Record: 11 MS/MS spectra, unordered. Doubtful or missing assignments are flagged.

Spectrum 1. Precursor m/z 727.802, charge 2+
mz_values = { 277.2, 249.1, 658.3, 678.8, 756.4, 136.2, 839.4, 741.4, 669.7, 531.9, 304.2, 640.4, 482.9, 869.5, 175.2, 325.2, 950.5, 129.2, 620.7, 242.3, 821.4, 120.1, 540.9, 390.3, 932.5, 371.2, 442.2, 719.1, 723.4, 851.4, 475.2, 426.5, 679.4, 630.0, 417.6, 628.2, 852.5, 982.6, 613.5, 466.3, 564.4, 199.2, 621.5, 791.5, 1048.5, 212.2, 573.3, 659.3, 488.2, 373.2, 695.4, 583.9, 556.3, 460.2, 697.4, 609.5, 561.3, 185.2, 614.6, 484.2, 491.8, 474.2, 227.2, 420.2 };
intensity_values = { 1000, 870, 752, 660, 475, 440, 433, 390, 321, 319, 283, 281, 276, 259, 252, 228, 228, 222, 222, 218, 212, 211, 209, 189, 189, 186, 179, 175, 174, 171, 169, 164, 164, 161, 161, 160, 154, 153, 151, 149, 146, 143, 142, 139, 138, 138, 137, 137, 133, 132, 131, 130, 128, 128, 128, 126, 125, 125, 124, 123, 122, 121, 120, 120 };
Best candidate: LYLQT(+79.97)PTSS(+79.97)ER (prob. 0.85); LYLQT(+79.97)PTS(+79.97)SER (prob. 0.10)
The fragments leave the site open.
Molecular formula: C56H93N15O26P2
Order taken from the database: L1-Y2, Q4-T5, T7-S9
Explained peaks under the best match:
y1: 175.2
y2: 304.2
y5: 659.3
y6: 756.4
b2: 277.2
b3: 390.3
y3-H3PO4: 373.2
y4-H3PO4: 460.2
y5-H3PO4: 561.3
y6-H3PO4: 658.3
y7-H3PO4: 839.4
a2: 249.1
prec-H3PO4²⁺: 678.8
prec-H2O²⁺: 719.1
imm Y: 136.2

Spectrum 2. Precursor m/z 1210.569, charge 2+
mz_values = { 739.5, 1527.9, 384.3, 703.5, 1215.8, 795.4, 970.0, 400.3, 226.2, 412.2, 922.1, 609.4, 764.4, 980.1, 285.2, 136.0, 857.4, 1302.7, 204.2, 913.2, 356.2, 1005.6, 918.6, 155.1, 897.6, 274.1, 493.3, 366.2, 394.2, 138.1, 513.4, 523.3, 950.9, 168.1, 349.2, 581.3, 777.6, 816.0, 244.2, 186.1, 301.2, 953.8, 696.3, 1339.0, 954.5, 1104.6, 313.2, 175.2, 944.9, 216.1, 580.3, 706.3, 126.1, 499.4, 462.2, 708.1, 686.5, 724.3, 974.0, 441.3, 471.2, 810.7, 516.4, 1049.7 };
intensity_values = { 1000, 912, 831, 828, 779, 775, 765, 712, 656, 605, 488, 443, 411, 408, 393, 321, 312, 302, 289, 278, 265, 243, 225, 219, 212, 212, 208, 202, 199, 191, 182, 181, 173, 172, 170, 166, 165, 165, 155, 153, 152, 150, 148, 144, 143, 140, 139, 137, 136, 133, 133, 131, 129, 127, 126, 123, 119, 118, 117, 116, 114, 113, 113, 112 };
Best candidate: SQS(+79.97)VPGAWPGASPLSSQPLSGSSR (prob. 0.70); S(+79.97)QSVPGAWPGASPLSSQPLSGSSR (prob. 0.30)
The fragments leave the site open.
Explained peaks under the best match:
y1: 175.2
y3: 349.2
y5: 493.3
y7: 703.5
y9: 918.6
y10: 1005.6
y12: 1215.8
y13: 1302.7
y16: 1527.9
y16²⁺: 764.4
y17²⁺: 857.4
y20²⁺: 970.0
b2: 216.1
y2-H2O: 244.2
y7-NH3: 686.5
b3-H3PO4: 285.2
b3-NH3: 366.2
b4-H3PO4: 384.3
b7-H3PO4: 609.4
b8-H3PO4: 795.4

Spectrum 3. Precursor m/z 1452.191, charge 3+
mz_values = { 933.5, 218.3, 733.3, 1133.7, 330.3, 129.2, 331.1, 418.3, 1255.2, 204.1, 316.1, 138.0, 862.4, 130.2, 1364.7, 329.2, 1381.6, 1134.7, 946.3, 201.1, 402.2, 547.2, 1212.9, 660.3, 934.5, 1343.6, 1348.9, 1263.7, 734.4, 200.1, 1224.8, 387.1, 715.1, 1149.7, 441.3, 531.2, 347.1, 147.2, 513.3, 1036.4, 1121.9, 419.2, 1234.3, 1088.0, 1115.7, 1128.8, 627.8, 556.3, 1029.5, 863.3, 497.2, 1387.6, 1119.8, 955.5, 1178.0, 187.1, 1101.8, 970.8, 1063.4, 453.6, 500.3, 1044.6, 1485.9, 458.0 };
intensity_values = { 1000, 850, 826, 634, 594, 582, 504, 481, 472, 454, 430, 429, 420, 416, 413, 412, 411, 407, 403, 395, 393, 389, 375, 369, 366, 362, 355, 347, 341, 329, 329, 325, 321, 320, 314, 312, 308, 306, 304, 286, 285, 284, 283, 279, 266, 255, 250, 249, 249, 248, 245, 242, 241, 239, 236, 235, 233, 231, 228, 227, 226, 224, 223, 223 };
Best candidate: unknown

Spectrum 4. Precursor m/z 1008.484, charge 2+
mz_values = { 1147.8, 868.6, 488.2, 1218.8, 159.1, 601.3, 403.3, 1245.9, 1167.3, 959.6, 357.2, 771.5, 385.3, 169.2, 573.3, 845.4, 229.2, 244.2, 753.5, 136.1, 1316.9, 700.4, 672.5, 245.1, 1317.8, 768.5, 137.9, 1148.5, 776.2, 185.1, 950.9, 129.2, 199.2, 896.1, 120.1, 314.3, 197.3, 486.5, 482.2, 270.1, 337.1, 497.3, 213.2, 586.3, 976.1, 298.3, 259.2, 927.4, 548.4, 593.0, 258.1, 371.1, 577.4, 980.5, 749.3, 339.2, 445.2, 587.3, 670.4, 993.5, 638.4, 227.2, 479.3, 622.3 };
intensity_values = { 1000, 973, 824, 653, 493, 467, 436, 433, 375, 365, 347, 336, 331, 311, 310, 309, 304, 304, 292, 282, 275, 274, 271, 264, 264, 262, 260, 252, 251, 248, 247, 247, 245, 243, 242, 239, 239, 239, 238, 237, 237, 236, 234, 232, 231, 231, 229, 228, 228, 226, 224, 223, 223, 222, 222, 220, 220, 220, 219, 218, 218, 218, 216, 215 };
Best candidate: DEWGLVAPIS(+79.97)PGPLTPMR (prob. 0.85); DEWGLVAPISPGPLT(+79.97)PMR (prob. 0.10)
The fragments leave the site open.
Molecular formula: C88H139N22O28PS
Order taken from the database: D1-E2, W3-G4, P8-S10, P11-R18
Explained peaks under the best match:
y8: 868.6
y11: 1245.9
b2: 245.1
b4: 488.2
b5: 601.3
b6: 700.4
y3-H2O: 385.3
y12-H3PO4: 1218.8
b2-H2O: 227.2
a6: 672.5
y3 or a3: 403.3
b7-H2O or y7-H2O: 753.5
y7 or b7: 771.5
y11-H3PO4 or b11-H3PO4: 1147.8
prec-H3PO4²⁺: 959.6
imm W: 159.1

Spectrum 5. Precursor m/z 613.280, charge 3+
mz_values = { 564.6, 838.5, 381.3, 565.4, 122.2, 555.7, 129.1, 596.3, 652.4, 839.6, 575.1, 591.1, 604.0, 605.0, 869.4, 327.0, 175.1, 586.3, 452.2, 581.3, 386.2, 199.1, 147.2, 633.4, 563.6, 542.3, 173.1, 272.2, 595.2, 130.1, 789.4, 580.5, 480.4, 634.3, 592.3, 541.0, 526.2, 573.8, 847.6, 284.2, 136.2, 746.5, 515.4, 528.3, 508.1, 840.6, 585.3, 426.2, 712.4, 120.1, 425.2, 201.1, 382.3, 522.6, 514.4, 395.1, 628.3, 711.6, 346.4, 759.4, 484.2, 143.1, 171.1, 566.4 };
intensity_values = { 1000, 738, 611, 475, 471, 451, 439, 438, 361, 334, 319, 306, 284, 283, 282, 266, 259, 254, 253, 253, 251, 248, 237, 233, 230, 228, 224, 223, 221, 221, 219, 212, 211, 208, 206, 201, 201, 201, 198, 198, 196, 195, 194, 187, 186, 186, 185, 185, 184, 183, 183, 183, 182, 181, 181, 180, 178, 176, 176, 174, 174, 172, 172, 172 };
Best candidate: T(+79.97)RSPS(+79.97)PTLGESLAPHK (prob. 0.70); T(+79.97)RS(+79.97)PSPTLGESLAPHK (prob. 0.20)
The fragments leave the site open.
Explained peaks under the best match:
y1: 147.2
y2: 284.2
y3: 381.3
y4: 452.2
y5: 565.4
y6: 652.4
y8: 838.5
y11²⁺: 575.1
b3: 425.2
b15³⁺: 564.6
y1-H2O: 129.1
b7-H3PO4: 789.4
b7-H2O: 869.4
b9-H3PO4²⁺: 480.4
y3 13C: 382.3
y5 13C: 566.4
y8 13C: 839.6

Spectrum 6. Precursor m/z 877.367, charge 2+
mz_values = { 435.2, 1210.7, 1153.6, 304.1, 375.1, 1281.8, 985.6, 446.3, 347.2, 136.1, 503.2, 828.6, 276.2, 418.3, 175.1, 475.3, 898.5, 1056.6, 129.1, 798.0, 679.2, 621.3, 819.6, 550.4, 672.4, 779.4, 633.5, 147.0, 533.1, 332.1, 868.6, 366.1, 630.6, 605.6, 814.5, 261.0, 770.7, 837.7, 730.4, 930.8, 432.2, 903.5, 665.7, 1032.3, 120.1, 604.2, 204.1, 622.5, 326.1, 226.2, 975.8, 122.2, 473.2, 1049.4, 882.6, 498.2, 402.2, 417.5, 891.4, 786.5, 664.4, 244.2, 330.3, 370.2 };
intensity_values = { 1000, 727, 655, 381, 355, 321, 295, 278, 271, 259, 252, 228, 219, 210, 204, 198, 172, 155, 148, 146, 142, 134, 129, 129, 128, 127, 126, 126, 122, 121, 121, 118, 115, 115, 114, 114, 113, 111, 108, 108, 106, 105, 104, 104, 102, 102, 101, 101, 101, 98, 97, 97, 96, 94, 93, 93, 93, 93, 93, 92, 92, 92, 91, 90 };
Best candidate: AS(+79.97)YAAGPASNYADPYR (prob. 0.99)
Molecular formula: C74H105N20O28P
Order taken from the database: A1-Y3, N10-Y11, P14-Y15
Explained peaks:
y1: 175.1
y3: 435.2
y4: 550.4
y5: 621.3
y7: 898.5
y8: 985.6
y9: 1056.6
y10: 1153.6
y11: 1210.7
y12: 1281.8
b3: 402.2
b4: 473.2
y3-NH3: 418.3
b3-H3PO4: 304.1
b4-H3PO4: 375.1
b5-H3PO4: 446.3
b6-H3PO4: 503.2
prec-H3PO4²⁺: 828.6
prec-H2O²⁺: 868.6
imm Y: 136.1

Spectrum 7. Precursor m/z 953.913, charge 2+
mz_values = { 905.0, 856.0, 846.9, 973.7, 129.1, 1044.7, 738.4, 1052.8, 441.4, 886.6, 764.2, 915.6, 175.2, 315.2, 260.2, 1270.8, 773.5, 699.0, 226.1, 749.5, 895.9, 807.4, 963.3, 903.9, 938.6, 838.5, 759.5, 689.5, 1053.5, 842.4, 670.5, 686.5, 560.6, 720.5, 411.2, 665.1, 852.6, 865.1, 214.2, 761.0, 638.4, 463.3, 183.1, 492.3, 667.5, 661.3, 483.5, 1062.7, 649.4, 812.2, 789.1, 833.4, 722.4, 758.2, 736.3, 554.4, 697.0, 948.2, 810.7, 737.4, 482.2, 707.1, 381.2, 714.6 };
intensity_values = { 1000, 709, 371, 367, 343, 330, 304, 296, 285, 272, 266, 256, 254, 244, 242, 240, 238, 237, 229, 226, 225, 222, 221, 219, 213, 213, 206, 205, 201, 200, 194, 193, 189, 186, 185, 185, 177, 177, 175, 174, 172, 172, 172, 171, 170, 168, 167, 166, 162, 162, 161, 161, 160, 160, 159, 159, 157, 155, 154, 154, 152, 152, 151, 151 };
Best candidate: GGVTGS(+79.97)PEASISGS(+79.97)KGDLK (prob. 0.80); GGVTGS(+79.97)PEASIS(+79.97)GSKGDLK (prob. 0.15)
The fragments leave the site open.
Explained peaks under the best match:
y2: 260.2
b3: 214.2
b4: 315.2
y1-H2O: 129.1
y7-H3PO4: 686.5
y8-H3PO4: 773.5
y9-H3PO4: 886.6
y10-H3PO4: 973.7
y10-H2O: 1053.5
y11-H3PO4: 1044.7
y13-H3PO4: 1270.8
b6-H3PO4: 441.4
b11-H3PO4: 938.6
b15-H3PO4²⁺: 689.5
b9-H3PO4 or b15²⁺: 738.4
prec-H3PO4²⁺: 905.0

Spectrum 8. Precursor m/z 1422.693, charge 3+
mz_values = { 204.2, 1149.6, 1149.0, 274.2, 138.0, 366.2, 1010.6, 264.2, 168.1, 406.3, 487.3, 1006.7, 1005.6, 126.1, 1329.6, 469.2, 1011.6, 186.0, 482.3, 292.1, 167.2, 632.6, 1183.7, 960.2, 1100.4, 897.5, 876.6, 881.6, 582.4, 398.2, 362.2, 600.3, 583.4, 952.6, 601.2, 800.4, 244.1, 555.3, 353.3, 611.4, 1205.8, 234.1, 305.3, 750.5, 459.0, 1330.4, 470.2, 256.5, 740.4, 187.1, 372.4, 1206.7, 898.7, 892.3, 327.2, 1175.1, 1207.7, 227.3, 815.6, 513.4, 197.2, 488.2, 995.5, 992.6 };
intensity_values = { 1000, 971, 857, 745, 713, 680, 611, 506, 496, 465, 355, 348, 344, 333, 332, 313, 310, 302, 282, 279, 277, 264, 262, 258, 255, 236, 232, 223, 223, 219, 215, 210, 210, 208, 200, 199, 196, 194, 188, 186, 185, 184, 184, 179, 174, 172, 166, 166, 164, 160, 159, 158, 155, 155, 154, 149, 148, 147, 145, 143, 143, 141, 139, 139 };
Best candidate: no peptide assigned

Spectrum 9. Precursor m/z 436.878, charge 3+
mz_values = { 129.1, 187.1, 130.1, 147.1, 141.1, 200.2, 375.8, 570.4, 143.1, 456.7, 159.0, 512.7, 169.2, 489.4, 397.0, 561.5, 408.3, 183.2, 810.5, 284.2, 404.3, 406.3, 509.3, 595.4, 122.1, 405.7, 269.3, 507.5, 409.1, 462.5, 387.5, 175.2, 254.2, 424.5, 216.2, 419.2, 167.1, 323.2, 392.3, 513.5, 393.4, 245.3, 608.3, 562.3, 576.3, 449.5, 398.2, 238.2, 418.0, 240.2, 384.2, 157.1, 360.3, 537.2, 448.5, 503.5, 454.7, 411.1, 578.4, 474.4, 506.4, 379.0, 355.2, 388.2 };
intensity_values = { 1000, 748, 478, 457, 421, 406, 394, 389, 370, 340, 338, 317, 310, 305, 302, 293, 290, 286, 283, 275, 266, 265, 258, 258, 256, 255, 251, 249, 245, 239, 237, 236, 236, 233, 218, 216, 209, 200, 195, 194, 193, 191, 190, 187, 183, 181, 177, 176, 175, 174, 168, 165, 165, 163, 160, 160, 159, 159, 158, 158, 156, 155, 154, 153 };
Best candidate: ADTISKS(+79.97)ELHK (prob. 0.70); ADTIS(+79.97)KSELHK (prob. 0.25)
The fragments leave the site open.
Explained peaks under the best match:
y1: 147.1
y2: 284.2
y3: 397.0
y6²⁺: 411.1
y7²⁺: 454.7
b2: 187.1
b7²⁺: 392.3
b8²⁺: 456.7
y1-H2O: 129.1
y4-NH3: 509.3
y5-H3PO4: 595.4
y7-H3PO4: 810.5
y8-H3PO4²⁺: 462.5
y10-H3PO4²⁺: 570.4
a2: 159.0
prec-H3PO4³⁺: 404.3

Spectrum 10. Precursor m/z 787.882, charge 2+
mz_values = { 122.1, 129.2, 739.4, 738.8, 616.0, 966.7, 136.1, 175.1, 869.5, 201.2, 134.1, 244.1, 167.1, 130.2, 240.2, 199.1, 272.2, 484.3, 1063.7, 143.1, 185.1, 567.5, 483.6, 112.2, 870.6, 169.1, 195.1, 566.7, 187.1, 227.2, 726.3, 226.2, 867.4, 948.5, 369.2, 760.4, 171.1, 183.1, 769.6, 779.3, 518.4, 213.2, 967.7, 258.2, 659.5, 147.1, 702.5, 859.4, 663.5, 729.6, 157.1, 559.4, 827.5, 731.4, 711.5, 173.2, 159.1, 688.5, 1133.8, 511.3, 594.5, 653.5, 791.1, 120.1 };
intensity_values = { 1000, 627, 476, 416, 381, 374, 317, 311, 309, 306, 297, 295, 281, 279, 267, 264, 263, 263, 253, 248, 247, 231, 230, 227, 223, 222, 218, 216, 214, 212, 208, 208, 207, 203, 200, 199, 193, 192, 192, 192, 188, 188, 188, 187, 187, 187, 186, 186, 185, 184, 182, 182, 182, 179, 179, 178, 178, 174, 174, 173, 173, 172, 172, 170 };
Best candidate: LGSSPS(+79.97)PPGGVSSLPR (prob. 0.98)
Molecular formula: C64H108N19O25P
Order taken from the database: P8-V11, S12-L14
Explained peaks:
y1: 175.1
y2: 272.2
y5: 559.4
y9: 869.5
y10: 966.7
y11²⁺: 567.5
y12²⁺: 616.0
y13²⁺: 659.5
y15²⁺: 731.4
b2: 171.1
b3: 258.2
y1-H2O: 157.1
b3-H2O: 240.2
b6-H3PO4: 511.3
a2: 143.1
prec-H3PO4²⁺: 738.8
y10 13C: 967.7

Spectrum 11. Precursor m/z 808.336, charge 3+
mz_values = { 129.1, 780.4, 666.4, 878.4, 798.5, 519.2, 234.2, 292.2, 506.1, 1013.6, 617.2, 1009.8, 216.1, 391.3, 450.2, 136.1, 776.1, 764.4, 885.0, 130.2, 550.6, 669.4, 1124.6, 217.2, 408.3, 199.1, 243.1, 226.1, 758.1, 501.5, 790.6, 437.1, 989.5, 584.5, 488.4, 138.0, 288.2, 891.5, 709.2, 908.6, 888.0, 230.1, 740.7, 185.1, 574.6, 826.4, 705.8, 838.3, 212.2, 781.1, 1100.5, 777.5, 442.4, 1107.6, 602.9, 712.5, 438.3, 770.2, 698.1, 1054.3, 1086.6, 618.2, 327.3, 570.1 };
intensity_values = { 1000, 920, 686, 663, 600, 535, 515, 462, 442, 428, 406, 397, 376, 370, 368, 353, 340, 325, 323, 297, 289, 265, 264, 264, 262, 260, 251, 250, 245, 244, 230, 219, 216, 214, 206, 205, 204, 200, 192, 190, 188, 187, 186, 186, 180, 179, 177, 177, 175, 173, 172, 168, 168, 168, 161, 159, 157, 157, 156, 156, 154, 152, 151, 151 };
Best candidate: YKVDYESQSTDTQNFS(+79.97)SESK (prob. 0.95)
Molecular formula: C99H148N25O44P
Order taken from the database: Y1-K2, D4-Y5, T10-D11, S17-E18, S19-K20
Explained peaks:
y2: 234.2
y4: 450.2
y5: 617.2
y6: 764.4
y7: 878.4
y9: 1107.6
y12²⁺: 705.8
y13²⁺: 770.2
b2: 292.2
b3: 391.3
b5: 669.4
b6: 798.5
b8: 1013.6
b9: 1100.5
b12²⁺: 709.2
y1-H2O: 129.1
y2-H2O: 216.1
y6-H3PO4: 666.4
y10-H3PO4: 1124.6
y10-H2O²⁺: 602.9
b4-H2O: 488.4
b18-H2O²⁺: 1086.6
y7-H3PO4 or b6-H2O: 780.4
prec-H3PO4³⁺: 776.1
imm Y: 136.1
y5 13C: 618.2

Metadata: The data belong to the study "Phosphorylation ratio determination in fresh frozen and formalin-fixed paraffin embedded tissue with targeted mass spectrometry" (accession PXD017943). Source species: Homo sapiens. What were the spectra measured on? Orbitrap Fusion Lumos. Low-resolution MS/MS; allow 0.5 m/z on fragment masses.